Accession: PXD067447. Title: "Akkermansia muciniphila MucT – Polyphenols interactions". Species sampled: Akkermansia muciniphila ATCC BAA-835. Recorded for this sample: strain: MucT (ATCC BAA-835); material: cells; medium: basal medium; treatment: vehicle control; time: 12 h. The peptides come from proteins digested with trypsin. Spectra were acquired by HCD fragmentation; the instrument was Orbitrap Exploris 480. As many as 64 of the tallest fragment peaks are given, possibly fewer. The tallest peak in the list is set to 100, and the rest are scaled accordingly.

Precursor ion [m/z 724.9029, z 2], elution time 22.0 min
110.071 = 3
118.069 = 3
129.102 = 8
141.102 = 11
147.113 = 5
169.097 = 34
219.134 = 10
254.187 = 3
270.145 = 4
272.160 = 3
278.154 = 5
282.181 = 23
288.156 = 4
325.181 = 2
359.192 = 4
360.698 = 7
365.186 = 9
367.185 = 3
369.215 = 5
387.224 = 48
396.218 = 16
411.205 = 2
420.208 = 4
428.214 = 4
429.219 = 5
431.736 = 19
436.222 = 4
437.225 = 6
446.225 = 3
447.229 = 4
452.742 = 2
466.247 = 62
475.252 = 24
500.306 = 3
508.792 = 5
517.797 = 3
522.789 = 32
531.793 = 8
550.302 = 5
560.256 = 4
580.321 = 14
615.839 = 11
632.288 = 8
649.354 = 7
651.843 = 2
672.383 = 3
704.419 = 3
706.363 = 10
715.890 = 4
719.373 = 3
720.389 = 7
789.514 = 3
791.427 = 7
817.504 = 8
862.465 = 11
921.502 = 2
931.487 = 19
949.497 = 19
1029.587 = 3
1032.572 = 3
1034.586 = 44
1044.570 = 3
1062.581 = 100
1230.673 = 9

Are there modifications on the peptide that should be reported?
Modifications to report: none.

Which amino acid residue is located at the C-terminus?
S = serine.

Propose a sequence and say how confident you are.
RHGQAVAAASLPALS, probability 99%

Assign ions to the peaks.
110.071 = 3 Imm-H
118.069 = 3 unassigned
129.102 = 8 unassigned
141.102 = 11 int. PA-CO
147.113 = 5 unassigned
169.097 = 34 int. PA
219.134 = 10 y2
254.187 = 3 unassigned
270.145 = 4 unassigned
272.160 = 3 y3-H2O
278.154 = 5 unassigned
282.181 = 23 int. LPA
288.156 = 4 unassigned
325.181 = 2 unassigned
359.192 = 4 unassigned
360.698 = 7 b7++
365.186 = 9 unassigned
367.185 = 3 unassigned
369.215 = 5 y4-H2O
387.224 = 48 y4
396.218 = 16 b8++
411.205 = 2 unassigned
420.208 = 4 unassigned
428.214 = 4 unassigned
429.219 = 5 unassigned
431.736 = 19 b9++
436.222 = 4 unassigned
437.225 = 6 unassigned
446.225 = 3 unassigned
447.229 = 4 unassigned
452.742 = 2 unassigned
466.247 = 62 b10-H2O++
475.252 = 24 b10++
500.306 = 3 y5
508.792 = 5 unassigned
517.797 = 3 unassigned
522.789 = 32 b11-H2O++
531.793 = 8 b11++
550.302 = 5 unassigned
560.256 = 4 unassigned
580.321 = 14 b12++
615.839 = 11 b13++
632.288 = 8 unassigned
649.354 = 7 b6
651.843 = 2 unassigned
672.383 = 3 b14++
704.419 = 3 unassigned
706.363 = 10 unassigned
715.890 = 4 parent-H2O++
719.373 = 3 unassigned
720.389 = 7 b7
789.514 = 3 unassigned
791.427 = 7 b8
817.504 = 8 unassigned
862.465 = 11 b9
921.502 = 2 a10
931.487 = 19 b10-H2O
949.497 = 19 b10
1029.587 = 3 unassigned
1032.572 = 3 unassigned
1034.586 = 44 a11
1044.570 = 3 b11-H2O
1062.581 = 100 b11
1230.673 = 9 b13

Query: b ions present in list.
b6, b7, b8, b9, b10, b11, b12, b13 and b14.